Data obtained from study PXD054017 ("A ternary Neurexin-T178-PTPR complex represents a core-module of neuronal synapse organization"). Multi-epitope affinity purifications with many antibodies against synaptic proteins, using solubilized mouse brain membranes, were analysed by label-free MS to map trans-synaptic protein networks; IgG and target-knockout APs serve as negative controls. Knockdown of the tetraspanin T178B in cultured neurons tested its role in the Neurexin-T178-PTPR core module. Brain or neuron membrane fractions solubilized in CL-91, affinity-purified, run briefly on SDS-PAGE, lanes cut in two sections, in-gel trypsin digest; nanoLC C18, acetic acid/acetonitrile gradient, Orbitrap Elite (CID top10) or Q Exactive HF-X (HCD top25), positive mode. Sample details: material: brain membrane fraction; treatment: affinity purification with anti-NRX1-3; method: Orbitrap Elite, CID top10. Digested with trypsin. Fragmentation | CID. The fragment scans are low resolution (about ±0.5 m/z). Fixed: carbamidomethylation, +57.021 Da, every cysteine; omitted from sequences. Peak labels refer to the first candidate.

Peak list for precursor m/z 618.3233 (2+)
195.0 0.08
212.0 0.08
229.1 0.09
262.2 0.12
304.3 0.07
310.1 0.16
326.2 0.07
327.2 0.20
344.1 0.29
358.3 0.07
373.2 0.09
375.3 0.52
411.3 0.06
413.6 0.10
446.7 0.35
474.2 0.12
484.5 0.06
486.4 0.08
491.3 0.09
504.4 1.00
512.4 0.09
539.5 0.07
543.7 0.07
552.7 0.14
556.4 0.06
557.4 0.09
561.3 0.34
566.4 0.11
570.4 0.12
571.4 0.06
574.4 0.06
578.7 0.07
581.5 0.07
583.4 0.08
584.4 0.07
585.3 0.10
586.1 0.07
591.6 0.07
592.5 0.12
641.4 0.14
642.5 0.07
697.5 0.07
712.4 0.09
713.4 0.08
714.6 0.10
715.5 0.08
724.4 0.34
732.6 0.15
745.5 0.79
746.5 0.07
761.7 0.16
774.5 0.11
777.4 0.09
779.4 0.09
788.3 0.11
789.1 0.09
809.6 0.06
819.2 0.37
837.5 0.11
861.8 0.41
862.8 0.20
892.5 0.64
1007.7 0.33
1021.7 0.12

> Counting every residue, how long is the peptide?
10 residues in total.

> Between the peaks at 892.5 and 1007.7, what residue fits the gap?
The difference is 115.2, which corresponds to aspartate (D), residue mass 115.0.

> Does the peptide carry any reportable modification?
No reportable modification.

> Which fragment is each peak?
262.2 y2, 375.3 y3, 504.4 y4, 745.5 y6, 373.2 y6 2+, 892.5 y7, 446.7 y7 2+, 1007.7 y8, 561.3 y9 2+, 229.1 b2, 344.1 b3, 491.3 b4, 358.3 y3-NH3, 486.4 y4-H2O, 212.0 b2-NH3, 326.2 b3-H2O, 327.2 b3-NH3, 474.2 b4-NH3, 746.5 y6 isotope

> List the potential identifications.
NNDFKLELSR
Estimated confidence: 0.99

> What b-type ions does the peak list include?
b2, b3 and b4.

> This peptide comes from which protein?
Neurexin-2 (Nrxn2, E9Q7X7, Mus musculus), residues 458 to 467 (other genes whose proteins hold it: 3).